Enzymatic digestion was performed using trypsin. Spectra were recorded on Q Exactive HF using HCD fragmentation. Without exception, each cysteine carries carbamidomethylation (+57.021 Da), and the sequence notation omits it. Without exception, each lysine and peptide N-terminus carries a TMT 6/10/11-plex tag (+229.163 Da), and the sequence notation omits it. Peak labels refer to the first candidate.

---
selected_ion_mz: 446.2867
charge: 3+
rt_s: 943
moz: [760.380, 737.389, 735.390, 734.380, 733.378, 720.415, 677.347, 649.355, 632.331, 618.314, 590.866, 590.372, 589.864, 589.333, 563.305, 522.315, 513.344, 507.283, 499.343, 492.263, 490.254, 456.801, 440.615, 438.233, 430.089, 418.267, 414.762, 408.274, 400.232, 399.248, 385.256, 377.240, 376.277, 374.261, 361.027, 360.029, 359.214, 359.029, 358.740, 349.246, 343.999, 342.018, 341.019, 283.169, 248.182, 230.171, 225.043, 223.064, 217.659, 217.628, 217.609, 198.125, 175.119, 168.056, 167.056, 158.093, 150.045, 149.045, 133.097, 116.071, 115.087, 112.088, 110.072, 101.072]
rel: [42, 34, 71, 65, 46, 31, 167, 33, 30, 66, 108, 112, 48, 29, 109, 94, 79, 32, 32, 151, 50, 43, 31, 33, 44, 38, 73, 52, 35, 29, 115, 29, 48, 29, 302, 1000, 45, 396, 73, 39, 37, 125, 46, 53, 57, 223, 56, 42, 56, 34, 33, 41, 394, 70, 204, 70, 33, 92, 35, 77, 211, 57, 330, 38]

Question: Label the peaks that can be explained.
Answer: immonium H (110.072); immonium R-NH3 (112.088); y1-NH3 (158.093); y1 (175.119); tag ion (230.171); b2++ (358.740); b3++ (408.274); precursor-NH3+++ (440.615); b4++ (456.801); b5++ (513.344); y4 (522.315)

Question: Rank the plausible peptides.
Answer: KEVPIHR, probability 99%